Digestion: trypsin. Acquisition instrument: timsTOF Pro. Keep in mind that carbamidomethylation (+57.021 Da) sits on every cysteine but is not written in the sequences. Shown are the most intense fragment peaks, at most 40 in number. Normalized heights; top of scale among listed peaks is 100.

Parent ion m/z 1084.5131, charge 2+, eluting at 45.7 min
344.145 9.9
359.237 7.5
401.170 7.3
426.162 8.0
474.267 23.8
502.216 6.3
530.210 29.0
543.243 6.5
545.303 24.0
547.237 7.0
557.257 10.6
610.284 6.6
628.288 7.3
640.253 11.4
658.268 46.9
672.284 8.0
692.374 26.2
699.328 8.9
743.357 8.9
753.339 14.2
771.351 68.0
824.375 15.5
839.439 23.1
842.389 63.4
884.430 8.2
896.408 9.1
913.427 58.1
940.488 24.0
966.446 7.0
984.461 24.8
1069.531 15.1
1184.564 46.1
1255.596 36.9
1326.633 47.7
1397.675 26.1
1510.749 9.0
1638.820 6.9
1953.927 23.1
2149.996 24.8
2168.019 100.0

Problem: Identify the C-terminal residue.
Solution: The residue is arginine (R).

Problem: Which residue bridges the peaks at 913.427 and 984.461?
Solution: The match is alanine (A): gap 71.034, residue mass 71.037.

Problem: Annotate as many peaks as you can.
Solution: 359.24 y3 | 474.27 y4 | 545.30 y5 | 692.37 y6 | 839.44 y7 | 940.49 y8 | 1069.53 y9 | 1184.56 y10 | 1255.60 y11 | 1326.63 y12 | 1397.68 y13 | 1510.75 y14 | 1638.82 y15 | 884.43 y16²⁺ | 1953.93 y18 | 344.15 b3 | 401.17 b4 | 530.21 b5 | 658.27 b6 | 771.35 b7 | 842.39 b8 | 913.43 b9 | 984.46 b10 | 640.25 b6-H2O | 753.34 b7-H2O | 824.38 b8-H2O | 896.41 b9-NH3 | 966.45 b10-H2O | 502.22 a5 | 743.36 a7 | 2168.02 precursor

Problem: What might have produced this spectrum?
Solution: {"DVEGEQLAAADETFFADLAR": "secure"}